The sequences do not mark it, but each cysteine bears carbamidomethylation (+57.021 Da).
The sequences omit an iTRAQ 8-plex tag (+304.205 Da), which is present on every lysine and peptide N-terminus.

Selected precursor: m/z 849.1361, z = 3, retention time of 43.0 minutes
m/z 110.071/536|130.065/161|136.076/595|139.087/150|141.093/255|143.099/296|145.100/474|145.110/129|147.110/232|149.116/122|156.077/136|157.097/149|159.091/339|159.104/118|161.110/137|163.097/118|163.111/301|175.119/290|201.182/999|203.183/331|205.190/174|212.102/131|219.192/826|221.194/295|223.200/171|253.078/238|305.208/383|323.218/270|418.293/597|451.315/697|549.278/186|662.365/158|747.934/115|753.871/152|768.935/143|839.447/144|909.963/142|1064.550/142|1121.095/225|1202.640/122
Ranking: {"LYEEPDRPSDALQYIK": "60%"}
Peak labels:
m/z 451.315: y1+
m/z 418.293: b1+
m/z 136.076: immonium Y
m/z 753.871: b10++
m/z 839.447: b4+
m/z 909.963: b13++
m/z 1064.550: y15++
m/z 747.934: y10++

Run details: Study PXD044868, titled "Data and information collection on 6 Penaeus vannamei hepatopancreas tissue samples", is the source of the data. Organism(s): Penaeus vannamei. Recorded for this sample: material: hepatopancreas; treatment: white spot syndrome virus infection; time: 12 h post infection. The protease used was trypsin. Mass spectrometer used: Q Exactive HF.